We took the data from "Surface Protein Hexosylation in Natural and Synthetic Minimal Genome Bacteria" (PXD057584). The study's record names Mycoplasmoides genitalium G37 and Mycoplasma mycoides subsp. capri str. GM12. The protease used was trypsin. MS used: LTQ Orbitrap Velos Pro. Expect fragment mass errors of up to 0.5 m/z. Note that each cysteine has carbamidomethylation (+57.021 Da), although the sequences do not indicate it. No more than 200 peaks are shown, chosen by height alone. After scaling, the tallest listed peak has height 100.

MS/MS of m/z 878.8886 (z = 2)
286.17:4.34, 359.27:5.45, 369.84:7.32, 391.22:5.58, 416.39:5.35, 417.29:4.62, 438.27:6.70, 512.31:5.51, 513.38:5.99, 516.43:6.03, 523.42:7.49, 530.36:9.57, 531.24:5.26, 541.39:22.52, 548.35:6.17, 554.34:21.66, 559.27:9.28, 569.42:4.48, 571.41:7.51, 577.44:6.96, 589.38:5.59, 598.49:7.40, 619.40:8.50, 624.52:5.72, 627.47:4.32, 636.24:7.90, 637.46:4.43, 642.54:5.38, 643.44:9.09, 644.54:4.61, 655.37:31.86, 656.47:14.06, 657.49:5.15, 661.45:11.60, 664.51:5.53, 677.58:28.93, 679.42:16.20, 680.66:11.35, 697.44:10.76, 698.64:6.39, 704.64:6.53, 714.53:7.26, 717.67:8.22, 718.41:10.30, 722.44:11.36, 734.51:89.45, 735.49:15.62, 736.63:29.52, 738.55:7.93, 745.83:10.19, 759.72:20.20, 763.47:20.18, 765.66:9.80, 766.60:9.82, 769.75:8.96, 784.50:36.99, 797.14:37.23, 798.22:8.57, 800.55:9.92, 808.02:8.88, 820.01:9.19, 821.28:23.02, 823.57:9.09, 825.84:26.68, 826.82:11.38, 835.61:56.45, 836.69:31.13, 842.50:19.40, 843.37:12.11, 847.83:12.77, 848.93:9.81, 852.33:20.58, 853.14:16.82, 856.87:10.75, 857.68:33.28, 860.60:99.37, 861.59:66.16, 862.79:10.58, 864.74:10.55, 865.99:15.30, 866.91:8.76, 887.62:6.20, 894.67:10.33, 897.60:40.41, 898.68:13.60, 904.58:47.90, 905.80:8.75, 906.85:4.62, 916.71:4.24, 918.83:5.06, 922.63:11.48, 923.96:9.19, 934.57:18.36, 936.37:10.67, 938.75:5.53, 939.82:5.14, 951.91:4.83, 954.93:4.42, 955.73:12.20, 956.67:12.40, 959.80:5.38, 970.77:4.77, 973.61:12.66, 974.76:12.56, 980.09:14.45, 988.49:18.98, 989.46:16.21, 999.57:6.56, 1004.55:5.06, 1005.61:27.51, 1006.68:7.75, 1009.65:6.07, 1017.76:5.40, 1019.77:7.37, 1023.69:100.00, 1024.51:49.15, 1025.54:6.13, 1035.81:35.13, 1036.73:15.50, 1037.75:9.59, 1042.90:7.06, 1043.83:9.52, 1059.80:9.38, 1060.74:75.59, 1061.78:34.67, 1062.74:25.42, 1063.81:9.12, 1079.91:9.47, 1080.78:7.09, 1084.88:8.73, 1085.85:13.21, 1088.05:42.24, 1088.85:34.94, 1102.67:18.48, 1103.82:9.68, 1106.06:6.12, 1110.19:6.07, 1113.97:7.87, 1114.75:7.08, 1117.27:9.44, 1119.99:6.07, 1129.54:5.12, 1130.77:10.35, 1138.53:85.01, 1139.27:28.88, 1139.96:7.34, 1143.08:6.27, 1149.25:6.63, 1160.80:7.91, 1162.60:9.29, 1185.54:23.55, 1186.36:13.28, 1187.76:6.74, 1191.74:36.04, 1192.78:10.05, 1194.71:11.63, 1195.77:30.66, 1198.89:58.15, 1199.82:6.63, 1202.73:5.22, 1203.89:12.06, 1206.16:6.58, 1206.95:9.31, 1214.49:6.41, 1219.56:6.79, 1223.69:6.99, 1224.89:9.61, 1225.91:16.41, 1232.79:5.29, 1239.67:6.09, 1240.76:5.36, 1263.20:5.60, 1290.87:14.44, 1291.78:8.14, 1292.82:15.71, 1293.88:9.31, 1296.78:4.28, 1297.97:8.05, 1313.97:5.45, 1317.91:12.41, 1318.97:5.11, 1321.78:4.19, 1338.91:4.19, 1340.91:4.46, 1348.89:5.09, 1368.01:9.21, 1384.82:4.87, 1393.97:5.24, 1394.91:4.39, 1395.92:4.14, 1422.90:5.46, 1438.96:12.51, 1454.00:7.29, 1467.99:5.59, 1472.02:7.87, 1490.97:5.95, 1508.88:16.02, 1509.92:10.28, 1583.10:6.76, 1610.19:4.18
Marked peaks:
391.22  y3 +TDR
554.34  y4 +Y
655.37  y5 +T
784.50  y6 +E
897.60  y7 +L
1060.74  y8 +Y
1191.74  y9 +M
1292.82  y10 +T
1508.88  y12 +DT
697.44  b6
860.60  b7 +Y
973.61  b8 +L
1102.67  b9 +E
548.35  b5-H2O
679.42  b6-H2O
842.50  b7-H2O
656.47  y5 iso1
843.37  b7-H2O iso1
861.59  b7 iso1
898.68  y7 iso1
1061.78  y8 iso1
1103.82  b9 iso1
1192.78  y9 iso1
1293.88  y10 iso1
1509.92  y12 iso1
Peptide call: TFDTTMYLETYTDR (99%)
Mods: none; Error: -2.0 ppm; Intensity explained: 22%; Cleavages seen: 9 of 13; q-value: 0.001; Protein match: Ribonucleoside-diphosphate reductase (TS59_0936, A0AAE2EI24); Residues: 116-129; Precursor neutral mass: 1755.763 Da; Order not fixed by the main ion series: T1-F2, D3-T4, T12-R14